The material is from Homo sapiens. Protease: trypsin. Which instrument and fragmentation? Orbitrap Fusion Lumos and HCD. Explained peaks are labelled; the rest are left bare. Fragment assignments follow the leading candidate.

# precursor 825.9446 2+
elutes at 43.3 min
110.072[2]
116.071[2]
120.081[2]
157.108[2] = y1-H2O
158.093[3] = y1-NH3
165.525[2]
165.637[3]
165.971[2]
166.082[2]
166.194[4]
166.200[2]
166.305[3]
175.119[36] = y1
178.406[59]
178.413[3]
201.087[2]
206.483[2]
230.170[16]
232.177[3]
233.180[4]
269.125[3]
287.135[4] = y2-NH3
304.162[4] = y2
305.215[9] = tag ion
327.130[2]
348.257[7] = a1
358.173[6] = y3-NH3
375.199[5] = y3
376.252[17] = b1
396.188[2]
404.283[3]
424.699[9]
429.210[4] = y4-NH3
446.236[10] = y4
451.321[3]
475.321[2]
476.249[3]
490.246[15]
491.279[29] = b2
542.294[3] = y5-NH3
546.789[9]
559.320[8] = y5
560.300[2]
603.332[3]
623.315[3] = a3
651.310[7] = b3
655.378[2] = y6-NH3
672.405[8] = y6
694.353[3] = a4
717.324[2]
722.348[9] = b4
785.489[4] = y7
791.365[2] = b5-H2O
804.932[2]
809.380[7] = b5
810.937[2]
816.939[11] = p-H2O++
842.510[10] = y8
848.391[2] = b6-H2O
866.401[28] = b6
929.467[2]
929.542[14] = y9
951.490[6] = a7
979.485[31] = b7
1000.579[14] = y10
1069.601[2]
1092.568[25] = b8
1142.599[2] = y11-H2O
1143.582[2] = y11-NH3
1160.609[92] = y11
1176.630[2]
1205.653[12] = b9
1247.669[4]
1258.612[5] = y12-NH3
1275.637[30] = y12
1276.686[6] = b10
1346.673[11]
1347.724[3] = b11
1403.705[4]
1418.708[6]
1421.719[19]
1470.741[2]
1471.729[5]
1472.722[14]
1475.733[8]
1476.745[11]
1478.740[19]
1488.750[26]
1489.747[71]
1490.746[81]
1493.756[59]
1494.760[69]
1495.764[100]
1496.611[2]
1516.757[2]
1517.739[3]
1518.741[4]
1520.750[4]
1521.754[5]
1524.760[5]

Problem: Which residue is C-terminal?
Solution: Arginine (R)

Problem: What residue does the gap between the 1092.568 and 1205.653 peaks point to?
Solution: The gap comes to 113.085. The residue that fits is leucine or isoleucine (L/I), residue mass 113.084.

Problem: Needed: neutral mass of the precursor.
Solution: Multiplying (m/z − 1.00728) by 2 gives a neutral mass of 1649.875 Da.

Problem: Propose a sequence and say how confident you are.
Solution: [TMTpro]-ADC[Carbamidomethyl]ASGILLAAER
Conf.: almost certain
Alternatives: none

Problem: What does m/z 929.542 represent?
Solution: The ion y9 gives the peak at m/z 929.542; it corresponds to the last 9 residues (SGILLAAER), charge 1+.

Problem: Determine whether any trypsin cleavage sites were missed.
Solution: Zero missed sites.

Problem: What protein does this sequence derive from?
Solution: AP-1 complex subunit gamma-like 2 (AP1G2, O75843), residues 399 to 411.